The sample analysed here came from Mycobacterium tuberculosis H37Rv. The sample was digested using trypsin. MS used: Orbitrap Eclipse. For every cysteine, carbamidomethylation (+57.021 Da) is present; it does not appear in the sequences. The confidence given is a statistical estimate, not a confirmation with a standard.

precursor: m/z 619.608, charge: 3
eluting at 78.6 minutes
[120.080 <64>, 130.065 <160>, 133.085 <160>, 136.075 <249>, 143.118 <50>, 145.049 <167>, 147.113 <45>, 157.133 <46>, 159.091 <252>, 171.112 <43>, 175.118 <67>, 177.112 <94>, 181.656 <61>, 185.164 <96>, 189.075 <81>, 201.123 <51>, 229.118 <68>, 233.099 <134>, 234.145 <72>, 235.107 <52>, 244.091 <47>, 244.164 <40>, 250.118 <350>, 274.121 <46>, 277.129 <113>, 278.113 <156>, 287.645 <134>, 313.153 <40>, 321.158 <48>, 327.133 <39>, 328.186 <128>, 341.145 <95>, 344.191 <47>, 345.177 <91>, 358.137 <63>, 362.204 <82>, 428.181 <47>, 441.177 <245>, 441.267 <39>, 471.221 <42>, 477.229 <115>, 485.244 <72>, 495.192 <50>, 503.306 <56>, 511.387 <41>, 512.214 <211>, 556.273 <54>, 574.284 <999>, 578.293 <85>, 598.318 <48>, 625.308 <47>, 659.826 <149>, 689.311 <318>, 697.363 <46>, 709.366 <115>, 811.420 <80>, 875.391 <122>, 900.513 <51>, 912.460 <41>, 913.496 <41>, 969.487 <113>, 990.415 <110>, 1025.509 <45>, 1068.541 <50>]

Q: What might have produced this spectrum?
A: NYYALGGQDWDPDQSK [almost certain, 99%]

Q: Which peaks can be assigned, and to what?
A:
m/z 136.075: Y immonium
m/z 143.118: LG-CO internal
m/z 147.113: y(1)
m/z 159.091: W immonium
m/z 171.112: LG internal
m/z 234.145: y(2)
m/z 235.107: YA internal
m/z 244.091: QD internal
m/z 250.118: a(2)
m/z 278.113: b(2)
m/z 287.645: y(5) 2+
m/z 327.133: YY internal
m/z 341.145: PDQ internal
m/z 344.191: y(3)-H2O
m/z 345.177: y(3)-NH3
m/z 358.137: GGQD internal
m/z 362.204: y(3)
m/z 428.181: PDQS internal
m/z 441.177: b(3)
m/z 477.229: y(4)
m/z 495.192: b(4)-NH3
m/z 512.214: b(4)
m/z 556.273: y(5)-H2O
m/z 574.284: y(5)
m/z 689.311: y(6)
m/z 875.391: y(7)
m/z 990.415: y(8)

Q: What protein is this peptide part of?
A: Putative acyl-[acyl-carrier-protein] desaturase DesA1 (desA1, P9WNZ7), residues 45 to 60.

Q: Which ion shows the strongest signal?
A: It is y(5) at m/z 574.284: the last 5 residues (PDQSK), charge 1+.

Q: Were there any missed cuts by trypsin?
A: Zero.

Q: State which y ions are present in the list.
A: y1, y2, y3, y4, y5, y6, y7 and y8.